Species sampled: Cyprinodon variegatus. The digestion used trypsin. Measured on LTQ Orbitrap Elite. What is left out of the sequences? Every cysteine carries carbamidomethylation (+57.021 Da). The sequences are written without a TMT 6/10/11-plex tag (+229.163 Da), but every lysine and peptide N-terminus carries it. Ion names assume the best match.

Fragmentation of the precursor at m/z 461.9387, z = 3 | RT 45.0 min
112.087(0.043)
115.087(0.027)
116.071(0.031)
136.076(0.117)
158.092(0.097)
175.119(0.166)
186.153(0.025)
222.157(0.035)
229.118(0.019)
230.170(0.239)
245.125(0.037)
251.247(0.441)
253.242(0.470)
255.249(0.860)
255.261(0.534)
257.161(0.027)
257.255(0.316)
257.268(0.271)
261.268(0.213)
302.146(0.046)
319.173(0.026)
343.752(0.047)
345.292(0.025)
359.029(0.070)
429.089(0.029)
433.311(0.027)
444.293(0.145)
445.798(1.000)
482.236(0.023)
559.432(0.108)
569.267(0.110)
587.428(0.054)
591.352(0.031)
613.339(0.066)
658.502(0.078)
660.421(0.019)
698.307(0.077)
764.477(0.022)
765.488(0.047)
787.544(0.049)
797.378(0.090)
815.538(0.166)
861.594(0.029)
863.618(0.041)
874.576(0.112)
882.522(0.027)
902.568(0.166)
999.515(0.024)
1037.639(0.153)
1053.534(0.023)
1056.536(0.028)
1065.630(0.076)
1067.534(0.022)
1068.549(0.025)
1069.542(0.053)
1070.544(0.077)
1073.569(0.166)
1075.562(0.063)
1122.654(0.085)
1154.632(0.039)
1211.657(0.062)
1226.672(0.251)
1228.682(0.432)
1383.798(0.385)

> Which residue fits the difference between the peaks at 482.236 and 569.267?
Spacing 87.031 -> serine (S), residue mass 87.032.

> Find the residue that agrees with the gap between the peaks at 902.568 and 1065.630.
Spacing 163.062 -> tyrosine (Y), residue mass 163.063.

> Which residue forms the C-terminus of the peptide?
Arginine, i.e. R.

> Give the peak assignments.
175.12 -> y1; 319.17 -> y3; 482.24 -> y4; 569.27 -> y5; 698.31 -> y6; 797.38 -> y7; 587.43 -> b1; 343.75 -> b2++; 815.54 -> b3; 902.57 -> b4; 1065.63 -> b5; 1122.65 -> b6; 158.09 -> y1-NH3; 245.13 -> y2-NH3; 302.15 -> y3-NH3; 559.43 -> a1; 658.50 -> a2; 787.54 -> a3; 874.58 -> a4; 1037.64 -> a5; 1383.80 -> precursor; 112.09 -> imm(R-NH3); 136.08 -> imm(Y); 230.17 -> intact tag

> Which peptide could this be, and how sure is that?
KVESYGSR
Confidence: secure, 99%

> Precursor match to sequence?
Expected m/z 461.9381; deviation +1.4 ppm.

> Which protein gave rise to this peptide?
Peptidyl-prolyl cis-trans isomerase (A0A3Q2DJI5), residues 169 to 176.

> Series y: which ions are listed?
y1, y3, y4, y5, y6 and y7.

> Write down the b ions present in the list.
b1, b2, b3, b4, b5 and b6.